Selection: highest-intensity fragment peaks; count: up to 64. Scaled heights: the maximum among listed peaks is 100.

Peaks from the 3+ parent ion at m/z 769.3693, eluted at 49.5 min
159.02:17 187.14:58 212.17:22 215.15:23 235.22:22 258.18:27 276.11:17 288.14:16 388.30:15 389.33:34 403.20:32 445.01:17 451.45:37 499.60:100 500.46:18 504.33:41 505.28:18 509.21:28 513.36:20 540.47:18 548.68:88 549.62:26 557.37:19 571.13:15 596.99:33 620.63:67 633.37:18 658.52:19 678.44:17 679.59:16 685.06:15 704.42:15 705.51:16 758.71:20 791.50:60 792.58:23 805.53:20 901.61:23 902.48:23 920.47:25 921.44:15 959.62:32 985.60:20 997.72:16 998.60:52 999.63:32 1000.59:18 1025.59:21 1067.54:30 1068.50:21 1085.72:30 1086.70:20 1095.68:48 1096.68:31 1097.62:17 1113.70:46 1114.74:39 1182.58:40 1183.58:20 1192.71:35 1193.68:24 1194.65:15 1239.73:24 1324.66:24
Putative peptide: TGTNRKFGYVDFESAEDLEK - firm, 99%
Formula: C101H152N26O36
Mass error: -0.1 ppm
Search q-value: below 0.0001
Protein's organism: Mus musculus
Ion assignments: 159.02 [b(2)] | 258.18 [y(2)-H2O] | 276.11 [y(2)] | 389.33 [y(3)] | 403.20 [b(7)^2+] | 504.33 [y(4)] | 505.28 [y(4) isotope] | 513.36 [b(9)^2+ or b(5)-NH3] | 620.63 [b(11)^2+] | 633.37 [y(5)] | 658.52 [b(6)] | 685.06 [b(12)-H2O^2+] | 704.42 [y(6)] | 758.71 [b(13)^2+] | 791.50 [y(7)] | 792.58 [y(7) isotope] | 805.53 [b(7)] | 920.47 [y(8)] | 921.44 [y(8) isotope] | 959.62 [b(17)^2+] | 1025.59 [b(9)] | 1067.54 [y(9)] | 1068.50 [y(9) isotope] | 1182.58 [y(10)] | 1183.58 [y(10) isotope] | 1239.73 [b(11)]

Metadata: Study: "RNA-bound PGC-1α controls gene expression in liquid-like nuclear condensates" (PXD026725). Sample organism: Mus musculus. The proteins were cleaved with trypsin. Fragments were measured at unit resolution, so match them within 0.5 m/z.